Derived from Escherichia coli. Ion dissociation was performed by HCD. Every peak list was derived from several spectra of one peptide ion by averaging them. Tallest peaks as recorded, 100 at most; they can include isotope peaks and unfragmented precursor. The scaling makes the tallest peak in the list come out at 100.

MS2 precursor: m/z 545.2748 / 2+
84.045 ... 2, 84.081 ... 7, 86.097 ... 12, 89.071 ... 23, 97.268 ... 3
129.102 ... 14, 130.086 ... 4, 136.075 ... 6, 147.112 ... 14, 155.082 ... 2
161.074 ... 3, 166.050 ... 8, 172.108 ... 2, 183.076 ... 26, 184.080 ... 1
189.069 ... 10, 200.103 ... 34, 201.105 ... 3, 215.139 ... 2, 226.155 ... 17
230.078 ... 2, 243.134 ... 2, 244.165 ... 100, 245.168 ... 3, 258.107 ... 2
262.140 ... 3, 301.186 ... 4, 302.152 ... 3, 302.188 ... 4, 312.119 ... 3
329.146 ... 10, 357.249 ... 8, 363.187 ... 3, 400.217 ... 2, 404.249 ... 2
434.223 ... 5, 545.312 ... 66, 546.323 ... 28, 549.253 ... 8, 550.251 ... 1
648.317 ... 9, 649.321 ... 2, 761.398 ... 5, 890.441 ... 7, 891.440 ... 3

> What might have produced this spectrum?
{"AQQ[Deamidated]IVDATDK": "99%"}

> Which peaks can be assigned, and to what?
147.11 y1 | 262.14 y2 | 363.19 y3 | 434.22 y4 | 549.25 y5 | 648.32 y6 | 761.40 y7 | 890.44 y8 | 200.10 b2 | 329.15 b3 | 129.10 y1-H2O | 130.09 y1-NH3 | 183.08 b2-NH3 | 312.12 b3-NH3 | 172.11 a2 | 84.05 immonium Q-NH3 | 84.08 immonium K-NH3 | 86.10 immonium L/I | 184.08 b2-NH3 iso1 | 201.11 b2 iso1 | 550.25 y5 iso1 | 649.32 y6 iso1 | 891.44 y8 iso1

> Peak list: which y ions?
y1, y2, y3, y4, y5, y6, y7 and y8.